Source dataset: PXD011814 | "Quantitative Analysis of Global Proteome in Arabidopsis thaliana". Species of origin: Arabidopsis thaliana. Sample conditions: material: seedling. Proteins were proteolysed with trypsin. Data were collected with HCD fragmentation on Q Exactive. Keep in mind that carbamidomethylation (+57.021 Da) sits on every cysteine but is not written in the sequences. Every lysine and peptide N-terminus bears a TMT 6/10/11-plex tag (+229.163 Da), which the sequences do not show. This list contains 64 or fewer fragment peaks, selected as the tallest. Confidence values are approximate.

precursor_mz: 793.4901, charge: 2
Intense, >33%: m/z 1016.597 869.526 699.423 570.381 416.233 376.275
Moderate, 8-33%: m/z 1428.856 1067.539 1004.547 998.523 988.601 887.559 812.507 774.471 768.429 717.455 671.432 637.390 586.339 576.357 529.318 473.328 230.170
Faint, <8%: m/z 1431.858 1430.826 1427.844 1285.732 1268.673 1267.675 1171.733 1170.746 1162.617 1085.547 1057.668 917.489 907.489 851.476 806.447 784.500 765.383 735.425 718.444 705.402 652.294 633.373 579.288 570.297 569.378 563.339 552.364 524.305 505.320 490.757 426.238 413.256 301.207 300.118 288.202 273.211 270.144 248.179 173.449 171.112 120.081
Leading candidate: ADLGLLGFPPK [0.99]
Chemical formula: C70[13C]8H126N14[15N]2O18; Theoretical neutral mass: 1584.9645 Da; Mass error: +0.7 ppm; Share of listed intensity explained: 67%; Cleavages seen: 10 of 10; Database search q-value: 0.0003; Order taken from the database: none
Peak labels:
570.381 → y3
869.526 → b7
376.275 → y1
1016.597 → b8
699.423 → b5
416.233 → b2
230.170 → cleaved tag
586.339 → b4
812.507 → b6
988.601 → a8
774.471 → y5
473.328 → y2
671.432 → a5
529.318 → b3
887.559 → y6
717.455 → y4
1057.668 → y8
120.081 → F immonium
301.207 → b1
1170.746 → y9
273.211 → a1
171.112 → int. LG